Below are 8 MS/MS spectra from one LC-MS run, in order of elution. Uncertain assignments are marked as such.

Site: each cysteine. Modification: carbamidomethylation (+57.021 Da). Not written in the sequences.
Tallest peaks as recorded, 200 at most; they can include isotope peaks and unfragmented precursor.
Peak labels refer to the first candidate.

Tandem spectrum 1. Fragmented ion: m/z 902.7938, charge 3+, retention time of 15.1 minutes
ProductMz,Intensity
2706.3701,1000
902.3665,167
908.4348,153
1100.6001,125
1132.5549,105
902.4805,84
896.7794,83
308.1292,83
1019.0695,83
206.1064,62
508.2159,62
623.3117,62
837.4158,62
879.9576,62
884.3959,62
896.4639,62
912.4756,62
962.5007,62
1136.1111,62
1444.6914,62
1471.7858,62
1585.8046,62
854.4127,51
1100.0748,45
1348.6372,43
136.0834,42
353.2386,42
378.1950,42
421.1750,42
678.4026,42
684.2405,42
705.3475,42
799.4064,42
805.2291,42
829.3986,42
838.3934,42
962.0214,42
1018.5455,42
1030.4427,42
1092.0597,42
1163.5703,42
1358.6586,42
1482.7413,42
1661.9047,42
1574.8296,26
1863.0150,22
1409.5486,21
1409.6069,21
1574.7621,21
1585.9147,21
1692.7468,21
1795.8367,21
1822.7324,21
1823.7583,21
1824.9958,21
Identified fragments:
837.42	y7
908.43	y8
1132.55	y10
623.31	y11++
1471.79	y13
1585.80	y14
912.48	y16++
962.02	y17++
1018.55	y18++
1100.07	y19++
308.13	b3
1348.64	b12
1574.83	b14
1444.69	b13-NH3
896.78	prec-H2O+++
Putative peptide: SGYEAYLVTHNLLISHAEAVEAYR
Match confidence: 99%
Runners-up: -
Residues whose order the peaks leave open: S1-Y3, E4-A5, T9-H10, S15-H16, E18-R24

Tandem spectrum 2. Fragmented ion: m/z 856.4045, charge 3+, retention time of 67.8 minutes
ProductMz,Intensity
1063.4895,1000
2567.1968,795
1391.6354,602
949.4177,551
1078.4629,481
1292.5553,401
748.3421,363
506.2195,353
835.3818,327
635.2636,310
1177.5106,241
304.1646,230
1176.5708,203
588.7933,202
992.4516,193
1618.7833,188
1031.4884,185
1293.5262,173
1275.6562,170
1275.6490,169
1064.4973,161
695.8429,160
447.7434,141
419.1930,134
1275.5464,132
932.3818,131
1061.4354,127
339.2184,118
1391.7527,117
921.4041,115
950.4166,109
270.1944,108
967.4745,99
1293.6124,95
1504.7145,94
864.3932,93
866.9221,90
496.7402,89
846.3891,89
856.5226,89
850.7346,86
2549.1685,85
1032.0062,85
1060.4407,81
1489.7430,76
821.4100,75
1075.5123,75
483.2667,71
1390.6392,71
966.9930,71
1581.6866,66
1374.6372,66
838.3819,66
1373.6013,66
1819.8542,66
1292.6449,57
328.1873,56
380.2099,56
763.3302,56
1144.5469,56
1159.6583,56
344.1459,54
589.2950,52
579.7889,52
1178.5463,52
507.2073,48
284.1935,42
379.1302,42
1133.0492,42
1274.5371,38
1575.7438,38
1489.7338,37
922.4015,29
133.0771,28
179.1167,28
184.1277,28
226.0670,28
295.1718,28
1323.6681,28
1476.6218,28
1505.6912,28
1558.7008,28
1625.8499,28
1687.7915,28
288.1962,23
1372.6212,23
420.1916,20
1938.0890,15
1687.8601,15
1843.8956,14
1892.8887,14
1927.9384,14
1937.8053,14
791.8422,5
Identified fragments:
304.16	y2
419.19	y3
506.22	y4
635.26	y5
748.34	y6
835.38	y7
949.42	y8
1078.46	y9
1177.51	y10
1292.56	y11
1391.64	y12
1504.71	y13
1575.74	y14
270.19	b2
864.39	b8
921.40	b9
992.45	b10
496.74	b10++
1063.49	b11
1176.57	b12
588.79	b12++
1275.65	b13
695.84	b14++
1489.74	b15
1618.78	b16
866.92	b17++
1819.85	b18
966.99	b19++
1031.49	b20++
932.38	y8-NH3
1060.44	y9-H2O
1061.44	y9-NH3
1274.54	y11-H2O
1275.55	y11-NH3
1373.60	y12-H2O
1558.70	y14-NH3
339.22	b3-H3PO4
846.39	b8-H2O
447.74	b10-H3PO4++
483.27	b11-H3PO4++
579.79	b12-H2O++
1391.75	b15-H3PO4
850.73	prec-NH3+++
2567.20	prec
328.19	internal IVD
344.15	internal DVE
589.30	b12++ 13C
922.40	b9 13C
950.42	y8 13C
1064.50	b11 13C
Putative peptide: RLS(+79.97)PGSSVGAAIVDVENSLESDER
Match confidence: 75%
Runners-up: RLSPGS(+79.97)SVGAAIVDVENSLESDER - 20%
These differ only in where the modification sits.

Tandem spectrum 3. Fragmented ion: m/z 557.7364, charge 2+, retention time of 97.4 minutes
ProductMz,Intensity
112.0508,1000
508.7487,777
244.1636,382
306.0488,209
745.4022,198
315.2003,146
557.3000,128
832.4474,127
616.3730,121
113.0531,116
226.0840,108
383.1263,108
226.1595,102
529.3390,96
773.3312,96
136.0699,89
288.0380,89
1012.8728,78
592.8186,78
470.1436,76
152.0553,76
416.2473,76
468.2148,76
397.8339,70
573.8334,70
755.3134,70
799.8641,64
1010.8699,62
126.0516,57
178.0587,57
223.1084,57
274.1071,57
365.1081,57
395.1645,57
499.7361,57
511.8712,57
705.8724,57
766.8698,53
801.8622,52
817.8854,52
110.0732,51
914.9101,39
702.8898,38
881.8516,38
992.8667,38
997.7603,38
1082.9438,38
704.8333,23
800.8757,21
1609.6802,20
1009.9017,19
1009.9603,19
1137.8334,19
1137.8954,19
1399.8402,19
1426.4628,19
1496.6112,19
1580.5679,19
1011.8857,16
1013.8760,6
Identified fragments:
244.16	y2
315.20	y3
416.25	y4
745.40	y7
773.33	b8-H3PO4
508.75	prec-H3PO4++
Putative peptide: S(+79.97)DSESITAPK
Match confidence: 98%
Runners-up: -
Species: Arabidopsis thaliana
Residues whose order the peaks leave open: S1-S3, E4-I6, P9-K10

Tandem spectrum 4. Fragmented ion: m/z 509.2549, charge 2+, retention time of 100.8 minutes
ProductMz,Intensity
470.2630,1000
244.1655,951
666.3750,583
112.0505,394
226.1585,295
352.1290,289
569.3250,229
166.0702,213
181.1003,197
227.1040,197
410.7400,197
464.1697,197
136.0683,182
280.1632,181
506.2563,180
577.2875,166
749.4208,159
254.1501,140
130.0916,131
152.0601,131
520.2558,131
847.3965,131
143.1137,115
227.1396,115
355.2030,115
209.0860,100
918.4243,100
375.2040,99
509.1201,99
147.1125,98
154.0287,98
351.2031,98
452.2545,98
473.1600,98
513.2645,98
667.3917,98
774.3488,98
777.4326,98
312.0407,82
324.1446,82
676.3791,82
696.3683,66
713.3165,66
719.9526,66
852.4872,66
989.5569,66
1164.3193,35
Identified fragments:
147.11	y1
244.17	y2
470.26	y4
569.33	y5
666.38	y6
847.40	y7
918.42	y8
352.13	b3
774.35	b7
227.14	y2-NH3
355.20	y3-H2O
452.25	y4-H2O
749.42	y7-H3PO4
410.74	y8-H3PO4++
254.15	b3-H3PO4
351.20	b4-H3PO4
676.38	b7-H3PO4
227.10	internal PE
Putative peptide: VAT(+79.97)PVPEPK
Match confidence: 99%
Runners-up: -
Residues whose order the peaks leave open: P6-E7

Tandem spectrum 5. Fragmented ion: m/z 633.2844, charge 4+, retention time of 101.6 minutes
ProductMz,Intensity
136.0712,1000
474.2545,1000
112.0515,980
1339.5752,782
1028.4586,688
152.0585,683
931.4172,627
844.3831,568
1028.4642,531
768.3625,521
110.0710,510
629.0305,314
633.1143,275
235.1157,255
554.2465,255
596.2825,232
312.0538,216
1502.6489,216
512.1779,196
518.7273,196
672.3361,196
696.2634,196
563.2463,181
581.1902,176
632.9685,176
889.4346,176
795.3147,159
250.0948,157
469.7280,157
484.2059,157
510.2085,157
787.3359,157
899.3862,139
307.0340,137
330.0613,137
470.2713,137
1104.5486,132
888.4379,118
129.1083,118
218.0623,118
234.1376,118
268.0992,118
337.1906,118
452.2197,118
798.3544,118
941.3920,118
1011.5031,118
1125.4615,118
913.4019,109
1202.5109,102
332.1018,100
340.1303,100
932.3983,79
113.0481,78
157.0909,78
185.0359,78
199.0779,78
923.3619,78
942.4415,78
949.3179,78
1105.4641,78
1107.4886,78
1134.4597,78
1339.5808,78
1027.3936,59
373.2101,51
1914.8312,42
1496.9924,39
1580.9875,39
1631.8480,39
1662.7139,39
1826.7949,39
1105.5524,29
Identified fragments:
470.27	y4
672.34	y6
844.38	y8
931.42	y9
1028.46	y10
798.35	y22+++
235.12	b2
484.21	b8++
563.25	b10++
1339.58	b12
1502.65	b13
913.40	y9-H2O
373.21	b3-H2O
474.25	b4-H3PO4
518.73	b9-H2O++
1107.49	b10-H2O
554.25	b10-H2O++
629.03	prec-NH3++++
110.07	imm(H)
Putative peptide: HPRT(+79.97)PPSNSAVDYPSGDSDHVSK
Match confidence: 90%
Runners-up: HPRTPPS(+79.97)NSAVDYPSGDSDHVSK - 5%
These differ only in where the modification sits.
Residues whose order the peaks leave open: R3-N8, S9-A10, V11-D12, G16-D17, S18-D19, H20-K23

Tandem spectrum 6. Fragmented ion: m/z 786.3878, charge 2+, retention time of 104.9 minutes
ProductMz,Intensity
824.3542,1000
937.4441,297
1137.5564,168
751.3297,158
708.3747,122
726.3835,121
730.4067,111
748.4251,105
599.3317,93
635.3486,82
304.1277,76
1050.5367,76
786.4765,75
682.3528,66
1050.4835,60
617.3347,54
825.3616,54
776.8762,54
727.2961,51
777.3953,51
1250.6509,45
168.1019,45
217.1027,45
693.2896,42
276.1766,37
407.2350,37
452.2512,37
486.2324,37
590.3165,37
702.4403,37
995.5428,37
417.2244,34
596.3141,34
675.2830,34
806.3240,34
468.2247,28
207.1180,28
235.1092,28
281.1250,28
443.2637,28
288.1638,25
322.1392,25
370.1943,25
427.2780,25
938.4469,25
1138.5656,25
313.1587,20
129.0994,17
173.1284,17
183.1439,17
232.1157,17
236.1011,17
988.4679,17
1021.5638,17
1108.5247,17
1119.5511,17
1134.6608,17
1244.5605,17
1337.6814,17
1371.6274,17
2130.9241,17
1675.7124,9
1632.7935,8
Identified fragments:
727.30	y6
824.35	y7
937.44	y8
1050.54	y9
1137.56	y10
1250.65	y11
1337.68	y12
235.11	b2
322.14	b3
635.35	b6
748.43	b7
726.38	y7-H3PO4
1119.55	y10-H2O
304.13	b3-H2O
617.33	b6-H2O
730.41	b7-H2O
207.12	a2
777.40	prec-H2O++
825.36	y7 13C
938.45	y8 13C
1138.57	y10 13C
Putative peptide: FSSLSLLPSQTS(+79.97)PK
Match confidence: 75%
Runners-up: FSSLSLLPSQT(+79.97)SPK - 15%; FSSLSLLPS(+79.97)QTSPK - 10%
These differ only in where the modification sits.

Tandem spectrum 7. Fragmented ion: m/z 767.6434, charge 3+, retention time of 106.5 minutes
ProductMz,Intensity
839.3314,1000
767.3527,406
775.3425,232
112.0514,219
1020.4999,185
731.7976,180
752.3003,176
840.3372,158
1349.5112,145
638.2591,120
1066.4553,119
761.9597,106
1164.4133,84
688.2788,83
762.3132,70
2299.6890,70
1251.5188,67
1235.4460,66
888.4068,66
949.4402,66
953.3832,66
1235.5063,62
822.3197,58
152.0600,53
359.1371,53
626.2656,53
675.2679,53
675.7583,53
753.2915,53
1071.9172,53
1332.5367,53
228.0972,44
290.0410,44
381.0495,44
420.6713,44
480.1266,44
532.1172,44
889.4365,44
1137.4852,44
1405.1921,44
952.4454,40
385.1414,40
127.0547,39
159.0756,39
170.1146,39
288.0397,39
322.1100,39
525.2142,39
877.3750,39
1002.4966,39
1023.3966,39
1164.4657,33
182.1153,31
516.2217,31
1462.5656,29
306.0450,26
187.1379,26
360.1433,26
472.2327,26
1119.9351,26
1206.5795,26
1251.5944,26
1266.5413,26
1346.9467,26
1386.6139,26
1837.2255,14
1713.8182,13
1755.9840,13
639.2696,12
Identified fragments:
638.26	y5
752.30	y6
839.33	y7
1066.46	y9
1137.49	y10
1266.54	y11
1071.92	y19++
159.08	b2
1164.41	b11
1235.45	b12
1349.51	b13
1462.57	b14
731.80	b14++
822.32	y7-NH3
525.21	y9-NH3++
228.10	b3-H2O
1251.52	b13-H3PO4
626.27	b13-H3PO4++
761.96	prec-NH3+++
840.34	y7 13C
Putative peptide: ASSGIEAHS(+79.97)DEANISNNM(+15.99)SDR
Match confidence: 65%
Runners-up: ASS(+79.97)GIEAHSDEANISNNM(+15.99)SDR - 20%
These differ only in where the modification sits.

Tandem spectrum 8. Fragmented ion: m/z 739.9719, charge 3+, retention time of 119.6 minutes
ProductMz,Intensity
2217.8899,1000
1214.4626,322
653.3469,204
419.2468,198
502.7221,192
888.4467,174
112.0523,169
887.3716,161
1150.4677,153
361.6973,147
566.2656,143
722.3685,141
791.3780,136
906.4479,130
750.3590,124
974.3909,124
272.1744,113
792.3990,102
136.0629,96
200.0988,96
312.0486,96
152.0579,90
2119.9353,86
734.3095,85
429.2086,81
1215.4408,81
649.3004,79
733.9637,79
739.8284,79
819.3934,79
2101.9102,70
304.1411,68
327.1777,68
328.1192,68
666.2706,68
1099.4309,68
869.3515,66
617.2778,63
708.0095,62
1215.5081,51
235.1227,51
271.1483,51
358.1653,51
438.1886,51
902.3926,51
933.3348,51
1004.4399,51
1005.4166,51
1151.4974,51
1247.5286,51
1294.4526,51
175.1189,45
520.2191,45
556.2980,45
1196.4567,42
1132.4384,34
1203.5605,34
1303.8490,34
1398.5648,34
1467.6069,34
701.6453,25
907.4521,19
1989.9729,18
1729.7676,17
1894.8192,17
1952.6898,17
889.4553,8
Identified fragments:
175.12	y1
272.17	y2
419.25	y3
556.30	y4
653.35	y5
327.18	y5++
1004.44	y8
502.72	y8++
666.27	y11++
974.39	y17++
200.10	b3
358.17	b5
429.21	b6
566.27	b7
887.37	b10
1099.43	b12
1214.46	b13
1398.56	b15
722.37	y6-H3PO4
361.70	y6-H3PO4++
906.45	y8-H3PO4
617.28	y11-H3PO4++
649.30	b8-CH4SO
869.35	b10-H2O
1150.47	b13-CH4SO
1196.46	b13-H2O
1247.53	b14-CH4SO
1467.61	b16-H3PO4
733.96	prec-H2O+++
734.31	prec-NH3+++
2217.89	prec
907.45	y8-H3PO4 13C
Putative peptide: GAAASAHM(+15.99)SSPDDPSS(+79.97)PHFPR
Match confidence: 98%
Runners-up: -
Residues whose order the peaks leave open: G1-A3, M8-S10, P11-D12, P14-S15

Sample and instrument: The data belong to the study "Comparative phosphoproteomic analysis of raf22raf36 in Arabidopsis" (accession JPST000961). Sample organism: Arabidopsis thaliana. Proteins were proteolysed with trypsin. Instrument = TripleTOF 5600.